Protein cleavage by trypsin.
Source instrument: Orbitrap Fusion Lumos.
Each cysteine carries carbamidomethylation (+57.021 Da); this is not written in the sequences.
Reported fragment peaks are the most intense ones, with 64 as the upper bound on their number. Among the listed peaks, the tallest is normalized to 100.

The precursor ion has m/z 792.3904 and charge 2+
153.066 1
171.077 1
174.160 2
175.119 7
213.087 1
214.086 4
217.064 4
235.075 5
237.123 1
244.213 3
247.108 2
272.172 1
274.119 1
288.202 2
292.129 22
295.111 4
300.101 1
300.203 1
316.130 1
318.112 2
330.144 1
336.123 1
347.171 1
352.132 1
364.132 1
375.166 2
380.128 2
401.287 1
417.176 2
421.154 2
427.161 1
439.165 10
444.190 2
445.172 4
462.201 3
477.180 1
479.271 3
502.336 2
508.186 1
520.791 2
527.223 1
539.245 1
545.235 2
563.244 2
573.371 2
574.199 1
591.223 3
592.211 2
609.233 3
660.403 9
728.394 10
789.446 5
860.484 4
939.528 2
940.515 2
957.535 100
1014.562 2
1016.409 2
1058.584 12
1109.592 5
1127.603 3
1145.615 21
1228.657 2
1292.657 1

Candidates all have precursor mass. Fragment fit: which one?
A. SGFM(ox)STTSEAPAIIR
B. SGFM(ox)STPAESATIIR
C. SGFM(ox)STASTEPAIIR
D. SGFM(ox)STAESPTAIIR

It is B, SGFM(ox)STPAESATIIR. Ion matches (b and y): 10 for A, 15 for B, 10 for C and 11 for D.

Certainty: 99%
Annotated peaks:
175.119 → y1
217.064 → int(M(ox)S-H2O)
235.075 → int(M(ox)S)
274.119 → b3-H2O
288.202 → y2
292.129 → b3
295.111 → int(FM(ox))
318.112 → int(M(ox)ST-H2O)
336.123 → int(M(ox)ST)
352.132 → int(GFM(ox))
375.166 → b4-CH4SO
401.287 → y3
421.154 → b4-H2O
439.165 → b4
462.201 → b5-CH4SO
479.271 → y9++
502.336 → y4
508.186 → b5-H2O
520.791 → y10-H2O++
563.244 → b6-CH4SO
573.371 → y5
609.233 → b6-H2O
660.403 → y6
789.446 → y7
860.484 → y8
939.528 → y9-H2O
940.515 → y9-NH3
957.535 → y9
1058.584 → y10
1127.603 → y11-H2O
1145.615 → y11
1228.657 → y12-CH4SO
1292.657 → y12